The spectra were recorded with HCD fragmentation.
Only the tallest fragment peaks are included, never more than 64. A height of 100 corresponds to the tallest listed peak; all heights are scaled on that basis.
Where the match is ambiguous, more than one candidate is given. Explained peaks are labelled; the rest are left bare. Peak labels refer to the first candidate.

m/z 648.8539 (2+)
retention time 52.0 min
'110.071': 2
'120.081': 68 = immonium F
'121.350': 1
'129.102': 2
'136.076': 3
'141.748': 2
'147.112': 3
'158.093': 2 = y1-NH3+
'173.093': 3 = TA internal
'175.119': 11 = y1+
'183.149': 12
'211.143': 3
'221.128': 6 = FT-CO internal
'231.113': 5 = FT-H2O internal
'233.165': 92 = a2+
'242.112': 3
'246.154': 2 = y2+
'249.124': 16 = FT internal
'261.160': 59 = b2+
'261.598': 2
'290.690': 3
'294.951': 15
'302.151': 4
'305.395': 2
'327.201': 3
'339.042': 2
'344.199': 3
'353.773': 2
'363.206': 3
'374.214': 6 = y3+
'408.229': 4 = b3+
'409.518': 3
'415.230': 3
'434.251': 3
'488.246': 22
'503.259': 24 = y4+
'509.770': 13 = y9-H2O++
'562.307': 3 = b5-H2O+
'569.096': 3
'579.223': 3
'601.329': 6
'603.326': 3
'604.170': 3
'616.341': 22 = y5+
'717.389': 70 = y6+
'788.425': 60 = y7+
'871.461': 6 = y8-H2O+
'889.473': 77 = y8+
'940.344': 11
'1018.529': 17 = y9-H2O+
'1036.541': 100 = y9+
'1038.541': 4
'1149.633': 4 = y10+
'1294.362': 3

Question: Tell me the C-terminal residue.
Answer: That is arginine (R).

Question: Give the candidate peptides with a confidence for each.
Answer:
* FLFTATLEQAR - firm

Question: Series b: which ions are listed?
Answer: b2 and b3.

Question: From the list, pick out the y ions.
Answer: y1, y2, y3, y4, y5, y6, y7, y8, y9 and y10.